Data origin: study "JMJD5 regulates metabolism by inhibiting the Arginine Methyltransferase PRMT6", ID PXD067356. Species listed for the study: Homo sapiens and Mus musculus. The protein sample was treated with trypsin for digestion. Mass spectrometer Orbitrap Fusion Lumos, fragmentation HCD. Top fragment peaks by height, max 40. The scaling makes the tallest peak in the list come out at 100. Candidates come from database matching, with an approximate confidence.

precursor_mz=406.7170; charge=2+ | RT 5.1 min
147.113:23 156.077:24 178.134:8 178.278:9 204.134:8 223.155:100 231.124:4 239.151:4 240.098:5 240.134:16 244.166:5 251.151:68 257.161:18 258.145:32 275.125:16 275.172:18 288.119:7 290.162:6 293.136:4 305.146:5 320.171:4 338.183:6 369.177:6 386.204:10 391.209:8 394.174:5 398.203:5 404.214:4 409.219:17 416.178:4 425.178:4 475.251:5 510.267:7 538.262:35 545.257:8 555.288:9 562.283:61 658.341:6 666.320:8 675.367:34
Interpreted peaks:
147.113 y1
275.172 y2
404.214 y3
475.251 y4
562.283 y5
675.367 y6
251.151 b2
338.183 b3
409.219 b4
538.262 b5
666.320 b6
257.161 y2-H2O
258.145 y2-NH3
386.204 y3-H2O
545.257 y5-NH3
658.341 y6-NH3
320.171 b3-H2O
391.209 b4-H2O
223.155 a2
510.267 a5
398.203 precursor-NH3++
288.119 internal SAE
416.178 internal SAEQ
ID: HISAEQK (0.99)
Modified residues: none; Mass error: +0.8 ppm; Matched intensity: 78%; Cleavages seen: 6 of 6; Observed mass: 811.419 Da